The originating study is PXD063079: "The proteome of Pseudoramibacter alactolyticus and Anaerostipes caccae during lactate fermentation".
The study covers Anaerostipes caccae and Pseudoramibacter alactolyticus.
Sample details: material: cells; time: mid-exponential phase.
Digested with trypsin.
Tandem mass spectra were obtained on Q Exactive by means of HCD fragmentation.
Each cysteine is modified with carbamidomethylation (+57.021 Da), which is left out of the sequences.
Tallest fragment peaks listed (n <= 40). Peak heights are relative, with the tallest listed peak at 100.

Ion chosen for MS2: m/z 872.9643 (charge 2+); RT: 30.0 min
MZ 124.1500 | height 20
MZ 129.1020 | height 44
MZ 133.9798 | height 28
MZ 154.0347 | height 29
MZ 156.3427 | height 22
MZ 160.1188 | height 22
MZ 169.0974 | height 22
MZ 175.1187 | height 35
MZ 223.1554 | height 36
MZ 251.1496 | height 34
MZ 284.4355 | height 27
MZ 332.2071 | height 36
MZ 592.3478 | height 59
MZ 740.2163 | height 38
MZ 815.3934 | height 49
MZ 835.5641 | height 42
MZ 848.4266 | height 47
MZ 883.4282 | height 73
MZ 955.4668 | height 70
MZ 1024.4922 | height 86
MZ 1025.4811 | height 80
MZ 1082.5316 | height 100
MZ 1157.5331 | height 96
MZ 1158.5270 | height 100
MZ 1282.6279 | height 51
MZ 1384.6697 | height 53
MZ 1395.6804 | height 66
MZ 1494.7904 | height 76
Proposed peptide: HLVLEAPHPSPFSASR
Conf.: very likely, 90%
Other possibilities: none in contention
Elemental formula: C79H121N23O22; Calculated monoisotopic mass: 1743.9057 Da; Mass error: +4.8 ppm; Bond coverage: 7 of 15; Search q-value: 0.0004; Organism: Anaerostipes caccae; Order taken from the database: H1-L2, P7-H8, P9-S15
Annotation: 175.1187 = y_1, 223.1554 = a_2, 251.1496 = b_2, 332.2071 = b_3-18, 592.3478 = b_5, 848.4266 = y_8, 1082.5316 = y_10, 1282.6279 = y_12, 1395.6804 = y_13, 1494.7904 = y_14